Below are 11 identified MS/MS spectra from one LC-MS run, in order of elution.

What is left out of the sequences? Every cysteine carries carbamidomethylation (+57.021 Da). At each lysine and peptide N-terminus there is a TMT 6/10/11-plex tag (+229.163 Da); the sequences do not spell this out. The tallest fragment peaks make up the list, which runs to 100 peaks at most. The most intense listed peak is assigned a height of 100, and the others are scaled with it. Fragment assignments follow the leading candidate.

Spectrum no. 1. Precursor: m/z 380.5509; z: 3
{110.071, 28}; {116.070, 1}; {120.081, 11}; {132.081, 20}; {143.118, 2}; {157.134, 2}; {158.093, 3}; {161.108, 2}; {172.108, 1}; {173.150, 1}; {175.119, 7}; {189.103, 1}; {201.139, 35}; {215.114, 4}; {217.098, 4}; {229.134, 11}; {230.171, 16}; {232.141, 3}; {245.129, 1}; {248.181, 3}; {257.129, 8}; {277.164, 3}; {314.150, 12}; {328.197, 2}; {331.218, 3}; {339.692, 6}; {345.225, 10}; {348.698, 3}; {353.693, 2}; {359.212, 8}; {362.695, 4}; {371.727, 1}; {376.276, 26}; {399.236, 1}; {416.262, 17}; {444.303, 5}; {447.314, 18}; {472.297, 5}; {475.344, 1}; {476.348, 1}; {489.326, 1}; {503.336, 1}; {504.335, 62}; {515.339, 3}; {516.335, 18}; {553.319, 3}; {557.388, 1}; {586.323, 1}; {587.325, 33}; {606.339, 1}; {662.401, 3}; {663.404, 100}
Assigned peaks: 110.071 (Imm-H), 158.093 (y1-NH3), 175.119 (y1), 215.114 (y2-NH3), 230.171 (whole tag), 232.141 (y2), 277.164 (y5^2), 328.197 (y3-NH3), 331.218 (a1), 345.225 (y3), 353.693 (b4-H2O^2), 359.212 (b1), 362.695 (b4^2), 399.236 (y4-NH3), 416.262 (y4), 444.303 (a2), 472.297 (b2), 553.319 (y5), 587.325 (b3)
Likeliest peptide: ELDHALGR
Estimated probability: 0.99
Elemental formula: C46[13C]4H83N14[15N]O15 | Error: +1.0 ppm | Explained intensity: 30% | Protein's organism: Chlamydomonas reinhardtii

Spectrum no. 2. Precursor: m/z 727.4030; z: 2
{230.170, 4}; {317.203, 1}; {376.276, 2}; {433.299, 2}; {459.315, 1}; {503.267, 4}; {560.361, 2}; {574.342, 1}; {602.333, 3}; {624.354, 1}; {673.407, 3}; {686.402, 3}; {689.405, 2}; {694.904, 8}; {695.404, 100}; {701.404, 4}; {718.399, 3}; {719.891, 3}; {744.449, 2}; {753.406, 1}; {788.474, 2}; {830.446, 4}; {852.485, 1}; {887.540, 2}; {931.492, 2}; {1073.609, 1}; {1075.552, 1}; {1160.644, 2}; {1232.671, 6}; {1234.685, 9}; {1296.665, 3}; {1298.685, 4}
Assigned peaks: 230.170 (whole tag), 317.203 (b1), 376.276 (y1), 459.315 (y2-CH4SO), 503.267 (b3), 560.361 (y3-CH4SO), 574.342 (a4), 602.333 (b4), 624.354 (y3), 673.407 (a5), 689.405 (y4-CH4SO), 695.404 (parent-CH4SO^2), 701.404 (b5), 718.399 (parent-H2O^2), 753.406 (y4), 788.474 (y5-CH4SO), 830.446 (b6), 887.540 (y6-CH4SO), 931.492 (b7), 1073.609 (y8-CH4SO)
Likeliest peptide: SGEVVETM(ox)K
Estimated probability: 0.90
Elemental formula: C56[13C]8H110N12[15N]2O21S | Error: +1.0 ppm | Explained intensity: 77% | Protein's organism: Chlamydomonas reinhardtii

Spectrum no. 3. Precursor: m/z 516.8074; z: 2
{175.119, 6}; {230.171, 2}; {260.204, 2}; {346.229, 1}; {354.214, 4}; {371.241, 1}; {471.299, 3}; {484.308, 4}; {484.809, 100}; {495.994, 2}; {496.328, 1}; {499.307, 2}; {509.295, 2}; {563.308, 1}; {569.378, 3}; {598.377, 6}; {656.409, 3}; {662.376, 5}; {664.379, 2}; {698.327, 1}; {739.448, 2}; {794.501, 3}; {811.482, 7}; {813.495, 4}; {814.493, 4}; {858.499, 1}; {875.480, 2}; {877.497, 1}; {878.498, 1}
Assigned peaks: 175.119 (y1), 230.171 (whole tag), 354.214 (y3-NH3), 371.241 (y3), 484.809 (parent-CH4SO^2), 499.307 (b3-CH4SO), 563.308 (b3), 569.378 (y5), 598.377 (b4-CH4SO), 656.409 (y6), 662.376 (b4), 794.501 (b6-CH4SO), 858.499 (b6)
Likeliest peptide: M(ox)SVVPVR
Estimated probability: 0.90
Elemental formula: C42[13C]4H82N11[15N]O12S | Error: +0.2 ppm | Explained intensity: 78% | Protein's organism: Chlamydomonas reinhardtii

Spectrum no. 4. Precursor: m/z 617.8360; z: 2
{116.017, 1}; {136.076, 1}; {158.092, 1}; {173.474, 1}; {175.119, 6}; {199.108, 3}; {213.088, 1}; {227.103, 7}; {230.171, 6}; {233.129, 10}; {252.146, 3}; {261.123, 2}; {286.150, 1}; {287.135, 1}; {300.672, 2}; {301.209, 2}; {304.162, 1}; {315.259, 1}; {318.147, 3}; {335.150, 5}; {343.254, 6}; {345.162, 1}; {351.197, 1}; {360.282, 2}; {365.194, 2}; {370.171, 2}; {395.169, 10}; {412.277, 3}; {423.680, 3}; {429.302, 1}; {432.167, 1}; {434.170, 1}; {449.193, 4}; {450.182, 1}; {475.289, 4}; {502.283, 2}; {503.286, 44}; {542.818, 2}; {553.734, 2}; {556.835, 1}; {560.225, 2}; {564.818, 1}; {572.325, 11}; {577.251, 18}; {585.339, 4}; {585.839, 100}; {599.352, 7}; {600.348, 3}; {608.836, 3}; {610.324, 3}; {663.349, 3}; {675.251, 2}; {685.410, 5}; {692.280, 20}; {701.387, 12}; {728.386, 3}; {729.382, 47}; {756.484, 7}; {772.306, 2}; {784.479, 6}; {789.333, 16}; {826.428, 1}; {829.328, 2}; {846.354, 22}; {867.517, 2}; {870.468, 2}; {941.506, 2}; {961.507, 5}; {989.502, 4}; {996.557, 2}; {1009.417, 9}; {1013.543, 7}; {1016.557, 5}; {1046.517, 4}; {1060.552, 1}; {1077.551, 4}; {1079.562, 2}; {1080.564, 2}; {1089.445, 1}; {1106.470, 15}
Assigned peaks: 158.092 (y1-NH3), 175.119 (y1), 230.171 (whole tag), 286.150 (y2-H2O), 287.135 (y2-NH3), 301.209 (b1), 304.162 (y2), 429.302 (a3), 434.170 (y3-NH3), 572.325 (b4), 585.839 (parent-CH4SO^2), 599.352 (y5-CH4SO), 608.836 (parent-H2O^2), 663.349 (y5), 685.410 (b5), 756.484 (a6), 784.479 (b6), 867.517 (b7-CH4SO), 870.468 (y8-CH4SO), 996.557 (b8-CH4SO), 1060.552 (b8)
Likeliest peptide: AGVDLVM(ox)ER
Estimated probability: 0.90
Elemental formula: C49[13C]4H92N13[15N]O17S | Error: -1.3 ppm | Explained intensity: 32% | Protein's organism: Chlamydomonas reinhardtii

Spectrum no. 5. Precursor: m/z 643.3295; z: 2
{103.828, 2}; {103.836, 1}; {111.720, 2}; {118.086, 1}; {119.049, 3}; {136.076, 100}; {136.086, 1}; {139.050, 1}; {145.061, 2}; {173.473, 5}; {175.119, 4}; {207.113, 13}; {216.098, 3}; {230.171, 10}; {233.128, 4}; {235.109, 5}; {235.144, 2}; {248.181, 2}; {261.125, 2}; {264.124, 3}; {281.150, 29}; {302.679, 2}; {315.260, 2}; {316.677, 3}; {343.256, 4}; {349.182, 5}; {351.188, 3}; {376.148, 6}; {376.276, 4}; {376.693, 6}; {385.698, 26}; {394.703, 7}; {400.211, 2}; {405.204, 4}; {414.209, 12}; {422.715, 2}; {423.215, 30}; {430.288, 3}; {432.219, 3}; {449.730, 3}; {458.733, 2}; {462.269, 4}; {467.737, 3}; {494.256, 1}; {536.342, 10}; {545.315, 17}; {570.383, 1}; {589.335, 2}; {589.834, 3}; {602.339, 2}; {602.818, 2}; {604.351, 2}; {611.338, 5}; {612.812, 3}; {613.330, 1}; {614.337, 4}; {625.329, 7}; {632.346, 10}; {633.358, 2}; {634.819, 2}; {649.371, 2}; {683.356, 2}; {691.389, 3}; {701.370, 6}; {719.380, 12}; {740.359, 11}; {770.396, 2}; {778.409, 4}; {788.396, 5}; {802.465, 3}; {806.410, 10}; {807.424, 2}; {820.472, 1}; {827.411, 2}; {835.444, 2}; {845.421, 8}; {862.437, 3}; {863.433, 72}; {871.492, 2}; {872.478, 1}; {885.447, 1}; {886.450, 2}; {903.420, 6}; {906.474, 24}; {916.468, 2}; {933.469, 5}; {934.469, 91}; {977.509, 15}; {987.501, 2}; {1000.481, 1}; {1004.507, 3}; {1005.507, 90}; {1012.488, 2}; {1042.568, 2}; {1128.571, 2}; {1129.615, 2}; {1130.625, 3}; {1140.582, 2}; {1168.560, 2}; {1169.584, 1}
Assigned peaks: 118.086 (y1), 136.076 (Imm-Y), 145.061 (int(SG)), 207.113 (int(AY-CO)), 216.098 (int(SGA)), 230.171 (whole tag), 235.109 (int(AY)), 281.150 (y2), 315.260 (a1), 343.256 (b1), 430.288 (b2), 545.315 (b3), 604.351 (a4), 614.337 (b4-H2O), 632.346 (b4), 634.819 (parent-NH3^2), 701.370 (b5-H2O), 719.380 (b5), 788.396 (b6-H2O), 806.410 (b6), 845.421 (b7-H2O), 863.433 (b7), 906.474 (a8), 916.468 (b8-H2O), 934.469 (b8), 977.509 (a9), 987.501 (b9-H2O), 1005.507 (b9), 1140.582 (a10), 1168.560 (b10)
Likeliest peptide: LSDSSSGAAYV
Estimated probability: 0.99
Elemental formula: C52[13C]4H89N12[15N]O21 | Error: +3.4 ppm | Explained intensity: 67% | Protein's organism: Chlamydomonas reinhardtii

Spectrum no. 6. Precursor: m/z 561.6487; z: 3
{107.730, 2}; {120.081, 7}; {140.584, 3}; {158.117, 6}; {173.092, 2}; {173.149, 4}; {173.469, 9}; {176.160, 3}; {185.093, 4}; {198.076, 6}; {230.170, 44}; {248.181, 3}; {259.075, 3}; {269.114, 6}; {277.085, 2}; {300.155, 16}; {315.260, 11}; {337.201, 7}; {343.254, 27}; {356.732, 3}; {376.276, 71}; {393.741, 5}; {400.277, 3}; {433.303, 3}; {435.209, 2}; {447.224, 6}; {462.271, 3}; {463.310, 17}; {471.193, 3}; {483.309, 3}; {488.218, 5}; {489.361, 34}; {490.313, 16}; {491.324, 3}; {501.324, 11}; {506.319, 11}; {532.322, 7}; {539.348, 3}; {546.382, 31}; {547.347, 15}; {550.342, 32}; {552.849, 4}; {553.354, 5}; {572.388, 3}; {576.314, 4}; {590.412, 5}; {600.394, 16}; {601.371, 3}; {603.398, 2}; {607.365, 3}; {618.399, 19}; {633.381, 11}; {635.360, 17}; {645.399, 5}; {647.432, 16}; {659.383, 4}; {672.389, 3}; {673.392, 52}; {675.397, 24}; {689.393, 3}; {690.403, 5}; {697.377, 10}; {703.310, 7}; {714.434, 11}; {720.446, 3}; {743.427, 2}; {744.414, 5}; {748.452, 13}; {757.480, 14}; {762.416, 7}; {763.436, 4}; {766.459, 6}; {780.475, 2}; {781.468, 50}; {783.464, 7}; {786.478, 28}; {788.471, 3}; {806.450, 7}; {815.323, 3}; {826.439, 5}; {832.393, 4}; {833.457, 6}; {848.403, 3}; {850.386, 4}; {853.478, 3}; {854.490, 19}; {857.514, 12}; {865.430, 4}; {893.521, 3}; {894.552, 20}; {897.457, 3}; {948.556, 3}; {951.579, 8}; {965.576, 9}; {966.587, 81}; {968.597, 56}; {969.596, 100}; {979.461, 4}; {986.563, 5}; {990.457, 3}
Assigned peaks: 230.170 (whole tag), 376.276 (y1), 447.224 (b2), 463.310 (y2), 550.342 (y3), 633.381 (y4-CH4SO), 645.399 (a4), 673.392 (b4), 697.377 (y4), 786.478 (b5), 833.457 (y6-CH4SO), 857.514 (b6), 897.457 (y6), 986.563 (b7)
Likeliest peptide: GCLLLAEM(ox)SSK
Estimated probability: 0.99
Elemental formula: C66[13C]8H129N15[15N]2O22S2 | Error: +5.6 ppm | Explained intensity: 25% | Protein's organism: Chlamydomonas reinhardtii

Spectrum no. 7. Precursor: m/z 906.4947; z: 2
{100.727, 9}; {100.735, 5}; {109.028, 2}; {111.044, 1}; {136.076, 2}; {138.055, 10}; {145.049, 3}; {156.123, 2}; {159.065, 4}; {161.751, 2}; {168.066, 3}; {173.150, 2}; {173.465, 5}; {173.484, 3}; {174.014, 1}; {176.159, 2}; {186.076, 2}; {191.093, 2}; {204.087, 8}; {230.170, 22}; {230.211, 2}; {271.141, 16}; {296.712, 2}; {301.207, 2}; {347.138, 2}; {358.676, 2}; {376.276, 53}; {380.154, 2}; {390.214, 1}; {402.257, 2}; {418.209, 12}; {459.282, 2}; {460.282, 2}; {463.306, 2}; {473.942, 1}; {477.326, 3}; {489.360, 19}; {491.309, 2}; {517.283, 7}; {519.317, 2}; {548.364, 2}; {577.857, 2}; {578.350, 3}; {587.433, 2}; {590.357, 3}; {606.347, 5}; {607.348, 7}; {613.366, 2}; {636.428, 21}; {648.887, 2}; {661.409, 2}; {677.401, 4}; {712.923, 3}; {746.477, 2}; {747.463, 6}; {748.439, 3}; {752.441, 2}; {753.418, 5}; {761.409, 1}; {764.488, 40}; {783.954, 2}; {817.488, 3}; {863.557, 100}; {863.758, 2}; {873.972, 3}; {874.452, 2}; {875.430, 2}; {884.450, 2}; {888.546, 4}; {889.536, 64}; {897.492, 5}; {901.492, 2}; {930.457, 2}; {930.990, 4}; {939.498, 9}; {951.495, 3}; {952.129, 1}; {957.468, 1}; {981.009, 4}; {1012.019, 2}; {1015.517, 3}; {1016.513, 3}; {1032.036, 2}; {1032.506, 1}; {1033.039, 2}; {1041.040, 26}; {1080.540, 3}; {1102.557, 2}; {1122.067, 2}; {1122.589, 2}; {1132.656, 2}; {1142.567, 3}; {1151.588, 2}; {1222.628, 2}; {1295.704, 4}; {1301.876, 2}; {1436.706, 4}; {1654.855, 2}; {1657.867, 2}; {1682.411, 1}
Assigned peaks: 136.076 (Imm-Y), 230.170 (whole tag), 376.276 (y1), 402.257 (b2), 491.309 (y2), 517.283 (b3), 661.409 (y4), 897.492 (parent-H2O^2), 951.495 (b7), 1080.540 (b8), 1132.656 (y9), 1151.588 (b9), 1222.628 (b10), 1295.704 (y10), 1436.706 (b12)
Likeliest peptide: TADYGTLEAAVDK
Estimated probability: 0.90
Elemental formula: C74[13C]8H132N16[15N]2O27 | Error: +1.7 ppm | Explained intensity: 18% | Protein's organism: Chlamydomonas reinhardtii

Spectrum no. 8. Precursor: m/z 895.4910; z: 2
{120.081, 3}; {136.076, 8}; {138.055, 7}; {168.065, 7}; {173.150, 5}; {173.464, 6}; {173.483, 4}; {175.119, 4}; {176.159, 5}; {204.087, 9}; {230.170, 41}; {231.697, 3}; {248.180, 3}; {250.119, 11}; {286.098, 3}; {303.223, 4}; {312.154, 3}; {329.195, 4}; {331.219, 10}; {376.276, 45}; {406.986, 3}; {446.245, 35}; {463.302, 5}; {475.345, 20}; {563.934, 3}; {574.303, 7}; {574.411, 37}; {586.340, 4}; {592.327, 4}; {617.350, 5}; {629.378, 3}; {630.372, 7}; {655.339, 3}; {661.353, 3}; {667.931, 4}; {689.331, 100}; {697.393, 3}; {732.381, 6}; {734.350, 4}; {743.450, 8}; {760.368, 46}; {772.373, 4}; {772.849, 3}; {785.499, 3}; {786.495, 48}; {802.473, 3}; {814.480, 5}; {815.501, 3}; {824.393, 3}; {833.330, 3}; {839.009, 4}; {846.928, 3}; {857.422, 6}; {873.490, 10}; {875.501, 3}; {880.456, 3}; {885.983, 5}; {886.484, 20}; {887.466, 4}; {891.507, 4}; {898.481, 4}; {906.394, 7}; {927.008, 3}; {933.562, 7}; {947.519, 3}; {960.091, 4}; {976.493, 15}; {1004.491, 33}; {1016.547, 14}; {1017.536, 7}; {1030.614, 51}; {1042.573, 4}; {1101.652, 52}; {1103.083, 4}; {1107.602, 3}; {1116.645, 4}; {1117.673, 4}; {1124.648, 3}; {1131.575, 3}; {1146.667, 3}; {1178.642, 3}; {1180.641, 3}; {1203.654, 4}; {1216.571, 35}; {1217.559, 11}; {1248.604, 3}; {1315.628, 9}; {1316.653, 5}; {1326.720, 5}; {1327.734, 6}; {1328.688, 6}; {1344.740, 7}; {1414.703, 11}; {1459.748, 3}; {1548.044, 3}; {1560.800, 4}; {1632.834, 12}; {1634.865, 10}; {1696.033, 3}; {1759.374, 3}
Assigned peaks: 120.081 (Imm-F), 230.170 (whole tag), 303.223 (a1), 312.154 (int(PDV)), 331.219 (b1), 376.276 (y1), 446.245 (b2), 475.345 (y2), 574.303 (b3), 574.411 (y3), 689.331 (b4), 760.368 (b5), 786.495 (y5), 857.422 (b6), 886.484 (parent-H2O^2), 933.562 (y6), 976.493 (a7), 1004.491 (b7), 1030.614 (y7), 1101.652 (y8), 1216.571 (b9), 1315.628 (b10), 1326.720 (y10-H2O), 1327.734 (y10-H2O M+1), 1344.740 (y10), 1414.703 (b11)
Likeliest peptide: TDQDAPFPDVVK
Estimated probability: 0.99
Elemental formula: C75[13C]8H130N16[15N]2O25 | Error: +0.6 ppm | Explained intensity: 65% | Protein's organism: Chlamydomonas reinhardtii

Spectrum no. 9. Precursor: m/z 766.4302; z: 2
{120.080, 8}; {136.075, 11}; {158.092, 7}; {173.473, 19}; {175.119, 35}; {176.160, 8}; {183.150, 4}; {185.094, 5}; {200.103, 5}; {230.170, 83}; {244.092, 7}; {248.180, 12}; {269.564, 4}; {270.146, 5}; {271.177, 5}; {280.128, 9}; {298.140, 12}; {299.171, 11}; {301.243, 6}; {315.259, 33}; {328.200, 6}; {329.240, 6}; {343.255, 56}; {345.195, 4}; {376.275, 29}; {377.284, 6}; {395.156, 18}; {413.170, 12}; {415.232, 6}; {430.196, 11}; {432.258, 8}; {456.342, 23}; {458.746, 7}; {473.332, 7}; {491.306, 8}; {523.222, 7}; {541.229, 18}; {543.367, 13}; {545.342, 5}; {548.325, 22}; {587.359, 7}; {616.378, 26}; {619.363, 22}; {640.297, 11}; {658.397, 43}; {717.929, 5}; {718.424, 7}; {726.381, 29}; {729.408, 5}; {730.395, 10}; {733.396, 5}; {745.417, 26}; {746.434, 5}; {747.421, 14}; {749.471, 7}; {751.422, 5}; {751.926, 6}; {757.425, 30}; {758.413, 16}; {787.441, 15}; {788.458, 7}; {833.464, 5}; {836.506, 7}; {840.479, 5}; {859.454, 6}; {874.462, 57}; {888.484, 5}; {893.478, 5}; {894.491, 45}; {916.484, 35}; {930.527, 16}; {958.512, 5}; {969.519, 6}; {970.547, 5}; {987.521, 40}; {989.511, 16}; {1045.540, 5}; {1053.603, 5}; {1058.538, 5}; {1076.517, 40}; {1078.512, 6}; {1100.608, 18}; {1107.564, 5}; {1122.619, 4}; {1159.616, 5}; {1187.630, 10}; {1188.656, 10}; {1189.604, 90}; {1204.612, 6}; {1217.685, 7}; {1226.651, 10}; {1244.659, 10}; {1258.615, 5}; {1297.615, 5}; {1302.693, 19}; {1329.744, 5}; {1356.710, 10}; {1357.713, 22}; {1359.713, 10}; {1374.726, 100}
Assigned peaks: 158.092 (y1-NH3), 175.119 (y1), 230.170 (whole tag), 271.177 (y2-NH3), 315.259 (a1), 328.200 (y3-NH3), 343.255 (b1), 415.232 (y4-NH3), 432.258 (y4), 456.342 (b2), 543.367 (b3), 545.342 (y5), 616.378 (y6), 658.397 (b4), 745.417 (y7), 757.425 (parent-H2O^2), 787.441 (b5), 874.462 (y8), 888.484 (a6), 916.484 (b6), 969.519 (b7-H2O), 987.521 (b7), 1076.517 (y10), 1100.608 (b8), 1187.630 (b9), 1189.604 (y11), 1226.651 (b10-H2O), 1244.659 (b10)
Likeliest peptide: ILSDEEALSGLR
Estimated probability: 0.99
Elemental formula: C63[13C]4H115N16[15N]O23 | Error: +0.1 ppm | Explained intensity: 48% | Protein's organism: Chlamydomonas reinhardtii

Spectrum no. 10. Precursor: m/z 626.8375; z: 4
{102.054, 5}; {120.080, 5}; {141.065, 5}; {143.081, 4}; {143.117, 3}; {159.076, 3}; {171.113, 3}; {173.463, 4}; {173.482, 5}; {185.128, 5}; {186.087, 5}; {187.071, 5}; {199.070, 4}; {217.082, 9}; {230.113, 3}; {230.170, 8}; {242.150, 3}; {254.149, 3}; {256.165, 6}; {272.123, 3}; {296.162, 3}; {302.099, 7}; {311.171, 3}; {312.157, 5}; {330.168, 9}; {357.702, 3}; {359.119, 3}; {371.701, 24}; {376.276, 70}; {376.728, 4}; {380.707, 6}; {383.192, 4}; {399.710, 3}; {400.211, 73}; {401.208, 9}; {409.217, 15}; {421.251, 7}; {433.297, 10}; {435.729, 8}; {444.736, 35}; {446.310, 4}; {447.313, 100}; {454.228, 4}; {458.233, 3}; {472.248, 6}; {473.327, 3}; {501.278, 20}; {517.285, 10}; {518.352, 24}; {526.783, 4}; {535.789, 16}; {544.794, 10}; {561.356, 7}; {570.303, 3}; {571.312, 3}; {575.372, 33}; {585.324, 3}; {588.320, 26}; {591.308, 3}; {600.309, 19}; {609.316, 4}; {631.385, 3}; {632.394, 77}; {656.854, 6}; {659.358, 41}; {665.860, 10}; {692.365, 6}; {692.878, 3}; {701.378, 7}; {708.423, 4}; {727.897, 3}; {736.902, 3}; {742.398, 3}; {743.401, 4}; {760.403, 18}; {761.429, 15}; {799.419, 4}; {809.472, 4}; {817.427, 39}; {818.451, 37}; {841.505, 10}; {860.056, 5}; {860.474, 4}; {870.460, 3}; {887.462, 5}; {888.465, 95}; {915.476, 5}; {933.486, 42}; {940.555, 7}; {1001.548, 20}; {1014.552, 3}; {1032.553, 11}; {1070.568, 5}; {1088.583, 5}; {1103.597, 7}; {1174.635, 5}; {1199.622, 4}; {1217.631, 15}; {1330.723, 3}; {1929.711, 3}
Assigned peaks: 102.054 (Imm-E), 141.065 (int(TG-H2O)), 143.081 (int(AA)), 143.117 (int(AV-CO)), 159.076 (int(TG)), 171.113 (int(AV)), 185.128 (int(AL)), 186.087 (int(GGA)), 187.071 (int(GE)), 199.070 (int(SE-H2O)), 217.082 (int(SE)), 230.113 (int(ATG)), 230.170 (whole tag), 242.150 (int(GAL)), 256.165 (int(IAA)), 272.123 (int(EAA)), 302.099 (int(DGE)), 312.157 (int(LSE-H2O)), 330.168 (int(LSE)), 359.119 (int(DGEG)), 376.276 (y1), 447.313 (y2), 517.285 (b3), 518.352 (y3), 575.372 (y4), 588.320 (b4), 632.394 (y5), 659.358 (b5), 742.398 (b6-H2O), 760.403 (b6), 799.419 (b7-H2O), 817.427 (b7), 818.451 (y7), 860.474 (a8), 870.460 (b8-H2O), 888.465 (b8), 915.476 (y8-H2O), 933.486 (y8), 1001.548 (b9), 1014.552 (y9-H2O), 1032.553 (y9), 1070.568 (b10-H2O), 1088.583 (b10), 1103.597 (y10), 1174.635 (y11), 1199.622 (b11-H2O), 1217.631 (b11)
Likeliest peptide: ASEAATGALSEIAAVDGEGGAAK
Estimated probability: 0.99
Elemental formula: C100[13C]8H180N26[15N]2O39 | Error: +1.5 ppm | Explained intensity: 65% | Protein's organism: Chlamydomonas reinhardtii

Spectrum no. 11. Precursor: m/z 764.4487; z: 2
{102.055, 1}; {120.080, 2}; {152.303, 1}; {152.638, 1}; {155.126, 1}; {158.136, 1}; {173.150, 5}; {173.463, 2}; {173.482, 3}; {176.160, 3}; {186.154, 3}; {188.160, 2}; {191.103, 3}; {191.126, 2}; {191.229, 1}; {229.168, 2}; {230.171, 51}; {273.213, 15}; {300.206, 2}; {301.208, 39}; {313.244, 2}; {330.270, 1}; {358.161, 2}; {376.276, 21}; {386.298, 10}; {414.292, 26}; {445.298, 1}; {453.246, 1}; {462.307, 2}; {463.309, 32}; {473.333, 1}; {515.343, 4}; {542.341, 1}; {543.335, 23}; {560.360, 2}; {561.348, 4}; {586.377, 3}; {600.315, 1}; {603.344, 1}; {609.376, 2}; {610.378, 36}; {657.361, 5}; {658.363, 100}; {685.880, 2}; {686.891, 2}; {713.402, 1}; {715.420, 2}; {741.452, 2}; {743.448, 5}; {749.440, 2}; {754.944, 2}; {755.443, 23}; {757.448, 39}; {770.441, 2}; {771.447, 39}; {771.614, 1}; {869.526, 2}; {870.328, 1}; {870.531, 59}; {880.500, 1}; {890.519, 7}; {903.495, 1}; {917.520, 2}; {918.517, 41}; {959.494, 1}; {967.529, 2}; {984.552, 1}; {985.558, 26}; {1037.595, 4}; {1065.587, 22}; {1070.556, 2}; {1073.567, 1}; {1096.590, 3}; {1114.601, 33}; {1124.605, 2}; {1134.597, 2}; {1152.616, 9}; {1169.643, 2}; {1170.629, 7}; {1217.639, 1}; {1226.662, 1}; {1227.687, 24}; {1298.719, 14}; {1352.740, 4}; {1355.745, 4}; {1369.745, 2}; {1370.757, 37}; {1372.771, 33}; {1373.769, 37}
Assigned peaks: 102.055 (Imm-E), 120.080 (Imm-F), 230.171 (whole tag), 273.213 (a1), 301.208 (b1), 358.161 (int(IED)), 376.276 (y1), 386.298 (a2), 414.292 (b2), 445.298 (y2-H2O), 463.309 (y2), 515.343 (a3), 543.335 (b3), 610.378 (y3), 658.363 (b4), 743.448 (a5), 755.443 (parent-H2O^2), 757.448 (y4), 771.447 (b5), 870.531 (y5), 890.519 (a6), 918.517 (b6), 985.558 (y6), 1037.595 (a7), 1065.587 (b7), 1096.590 (y7-H2O), 1114.601 (y7), 1134.597 (b8-H2O), 1152.616 (b8), 1227.687 (y8)
Likeliest peptide: AIEDLFFSK
Estimated probability: 0.99
Elemental formula: C67[13C]8H116N12[15N]2O19 | Error: +5.1 ppm | Explained intensity: 75% | Protein's organism: Chlamydomonas reinhardtii

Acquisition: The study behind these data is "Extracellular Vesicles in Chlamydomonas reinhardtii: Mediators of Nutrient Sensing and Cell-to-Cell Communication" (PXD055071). The sample was prepared from Chlamydomonas reinhardtii. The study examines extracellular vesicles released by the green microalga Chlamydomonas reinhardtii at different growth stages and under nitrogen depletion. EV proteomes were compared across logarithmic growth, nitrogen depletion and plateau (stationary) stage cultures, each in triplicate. Cleavage enzyme: trypsin. Instrument used: Orbitrap Fusion. Fragmentation used: HCD.